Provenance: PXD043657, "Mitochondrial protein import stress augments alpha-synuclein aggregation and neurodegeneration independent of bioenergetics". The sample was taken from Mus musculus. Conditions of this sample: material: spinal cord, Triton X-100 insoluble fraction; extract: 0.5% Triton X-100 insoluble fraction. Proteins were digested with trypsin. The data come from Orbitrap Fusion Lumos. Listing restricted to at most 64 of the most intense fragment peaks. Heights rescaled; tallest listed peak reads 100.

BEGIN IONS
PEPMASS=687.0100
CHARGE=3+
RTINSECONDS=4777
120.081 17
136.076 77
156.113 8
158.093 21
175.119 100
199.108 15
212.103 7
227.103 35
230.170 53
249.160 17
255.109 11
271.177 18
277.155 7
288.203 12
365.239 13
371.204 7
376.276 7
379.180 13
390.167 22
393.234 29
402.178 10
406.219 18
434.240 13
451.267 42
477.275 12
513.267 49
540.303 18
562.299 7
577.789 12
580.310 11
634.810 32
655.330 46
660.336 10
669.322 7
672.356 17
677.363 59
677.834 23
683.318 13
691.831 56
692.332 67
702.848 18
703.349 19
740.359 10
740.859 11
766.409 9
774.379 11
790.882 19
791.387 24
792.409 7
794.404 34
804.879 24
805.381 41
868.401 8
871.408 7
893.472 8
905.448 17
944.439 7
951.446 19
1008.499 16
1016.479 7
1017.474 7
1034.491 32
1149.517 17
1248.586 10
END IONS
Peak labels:
* 120.081 = F immonium
* 136.076 = Y immonium
* 158.093 = y(1)-NH3
* 175.119 = y(1)
* 199.108 = internal PE-CO
* 212.103 = internal NP
* 227.103 = internal PE
* 230.170 = cleaved tag
* 249.160 = internal YL-CO
* 271.177 = y(2)-NH3
* 277.155 = internal YL
* 288.203 = y(2)
* 365.239 = a(1)
* 371.204 = internal DRV
* 390.167 = internal PEY
* 393.234 = b(1)
* 406.219 = b(4)++
* 434.240 = y(3)-NH3
* 451.267 = y(3)
* 513.267 = b(6)++
* 540.303 = b(2)
* 562.299 = y(4)-H2O
* 577.789 = b(7)++
* 580.310 = y(4)
* 634.810 = b(8)++
* 655.330 = b(3)
* 660.336 = y(5)-NH3
* 677.363 = y(5)
* 683.318 = b(9)-NH3++
* 691.831 = b(9)++
* 692.332 = b(9)++ M+1
* 702.848 = y(11)++
* 703.349 = y(11)++ M+1
* 740.359 = b(10)++
* 740.859 = b(10)++ M+1
* 774.379 = y(6)-NH3
* 794.404 = b(4)-NH3
* 804.879 = b(11)++
* 805.381 = b(11)++ M+1
* 893.472 = b(5)-NH3
* 905.448 = y(7)
* 1008.499 = b(6)-NH3
* 1016.479 = y(8)-H2O
* 1017.474 = y(8)-NH3
* 1034.491 = y(8)
* 1149.517 = y(9)
* 1248.586 = y(10)
Best hit: (tmt)-YFDRVDENNPEYLR
Assignment confidence: very strong, 99%
Elemental formula: C89[13C]4H136N23[15N]O29
Calculated mass: 2058.0010 Da
Precursor error: +3.5 ppm
Backbone bonds with an ion: 13 of 13
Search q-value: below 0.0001
From protein: Alpha-adducin (Add1, Q9QYC0)
Organism: Mus musculus
Measured neutral mass: 2058.008 Da
Order not fixed by the main ion series: none